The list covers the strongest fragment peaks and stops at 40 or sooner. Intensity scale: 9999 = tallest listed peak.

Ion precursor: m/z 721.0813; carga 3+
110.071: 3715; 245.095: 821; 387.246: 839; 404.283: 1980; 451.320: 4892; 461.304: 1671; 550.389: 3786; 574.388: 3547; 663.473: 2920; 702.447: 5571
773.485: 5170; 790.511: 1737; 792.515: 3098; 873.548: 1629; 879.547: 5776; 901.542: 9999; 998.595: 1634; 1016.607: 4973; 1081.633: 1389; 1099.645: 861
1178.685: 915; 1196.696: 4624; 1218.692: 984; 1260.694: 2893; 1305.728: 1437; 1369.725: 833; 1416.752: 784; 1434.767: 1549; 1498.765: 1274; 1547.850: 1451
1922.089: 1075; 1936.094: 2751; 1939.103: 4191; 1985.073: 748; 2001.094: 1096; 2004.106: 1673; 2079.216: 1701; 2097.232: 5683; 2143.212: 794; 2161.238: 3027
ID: [TMTpro]-VGLQAQPM[Oxidation]HSELVK[TMTpro], very high, 99%
Calculated mass: 2160.2222 Da
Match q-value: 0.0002
Measured neutral mass: 2160.222 Da
Stretches of unproven order: none
Matched peaks:
  110.071 imm. H
  245.095 int(PM[Oxidation])
  404.283 b_1
  451.320 y_1
  461.304 b_2
  550.389 y_2
  574.388 b_3
  663.473 y_3
  702.447 b_4
  773.485 b_5
  792.515 y_4
  873.548 a_6
  879.547 y_5
  901.542 b_6
  998.595 b_7
  1016.607 y_6
  1081.633 b_8-CH4SO
  1099.645 y_7-CH4SO
  1196.696 y_8-CH4SO
  1218.692 b_9-CH4SO
  1260.694 y_8
  1305.728 b_10-CH4SO
  1369.725 b_10
  1434.767 b_11-CH4SO
  1498.765 b_11
  1547.850 b_12-CH4SO
  2161.238 parent

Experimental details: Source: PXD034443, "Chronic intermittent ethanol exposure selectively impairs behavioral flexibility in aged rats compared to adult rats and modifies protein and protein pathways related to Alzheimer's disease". The sample derives from Rattus norvegicus. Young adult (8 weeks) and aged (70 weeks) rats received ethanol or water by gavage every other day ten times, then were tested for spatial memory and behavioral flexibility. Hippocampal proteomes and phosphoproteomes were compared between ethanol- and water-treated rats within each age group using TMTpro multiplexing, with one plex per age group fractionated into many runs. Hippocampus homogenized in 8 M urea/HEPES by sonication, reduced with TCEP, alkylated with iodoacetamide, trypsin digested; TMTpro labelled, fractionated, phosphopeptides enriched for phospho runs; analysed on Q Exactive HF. Sample details: material: hippocampus; time: aged (70 weeks old at start); tmt mix: ethanol gavage and water gavage rats; fraction: 7. enzyme=trypsin. MS/MS acquired on Q Exactive HF.